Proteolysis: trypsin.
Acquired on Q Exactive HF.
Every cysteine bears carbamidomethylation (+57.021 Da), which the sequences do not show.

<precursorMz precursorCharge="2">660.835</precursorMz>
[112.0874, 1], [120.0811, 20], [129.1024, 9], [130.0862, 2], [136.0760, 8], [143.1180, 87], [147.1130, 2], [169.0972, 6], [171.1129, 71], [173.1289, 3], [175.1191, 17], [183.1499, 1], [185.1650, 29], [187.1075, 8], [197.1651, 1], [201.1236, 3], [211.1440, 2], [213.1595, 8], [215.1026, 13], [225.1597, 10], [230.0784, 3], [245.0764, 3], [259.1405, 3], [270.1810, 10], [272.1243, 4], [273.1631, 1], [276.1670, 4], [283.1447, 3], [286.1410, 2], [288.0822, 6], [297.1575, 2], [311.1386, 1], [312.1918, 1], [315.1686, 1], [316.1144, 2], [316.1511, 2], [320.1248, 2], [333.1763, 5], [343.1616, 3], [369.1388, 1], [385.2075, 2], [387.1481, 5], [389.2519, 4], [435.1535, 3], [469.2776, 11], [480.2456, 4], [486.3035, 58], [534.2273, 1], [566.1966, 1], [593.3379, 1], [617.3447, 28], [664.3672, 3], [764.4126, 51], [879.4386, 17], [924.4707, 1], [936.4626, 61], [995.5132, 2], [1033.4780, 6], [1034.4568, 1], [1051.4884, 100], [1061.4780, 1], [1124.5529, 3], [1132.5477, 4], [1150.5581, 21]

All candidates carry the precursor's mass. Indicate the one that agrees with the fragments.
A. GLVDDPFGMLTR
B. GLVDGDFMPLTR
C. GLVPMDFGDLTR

Choose B, GLVDGDFMPLTR. b and y ions matched to peaks: 9 for A, 13 for B and 7 for C.

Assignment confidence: near certain, 99%
Annotation: y(9) (1051.4884), a(2) (143.1180), b(2) (171.1129), y(8) (936.4626), y(4) (486.3035), y(6) (764.4126), LV-CO internal (185.1650), y(5) (617.3447), y(10) (1150.5581), imm F (120.0811), y(1) (175.1191), y(7) (879.4386), VD internal (215.1026), y(4)-NH3 (469.2776), b(3) (270.1810), VD-CO internal (187.1075), LV internal (213.1595), DGD internal (288.0822), y(9)-H2O (1033.4780), VDGD internal (387.1481), y(2) (276.1670), y(3) (389.2519), y(10)-H2O (1132.5477), VDG internal (272.1243), DGDF internal (435.1535), y(2)-NH3 (259.1405), PL internal (211.1440), GDF internal (320.1248), b(4) (385.2075), PL-CO internal (183.1499), y(9)-NH3 (1034.4568), PLT internal (312.1918), imm R-NH3 (112.0874)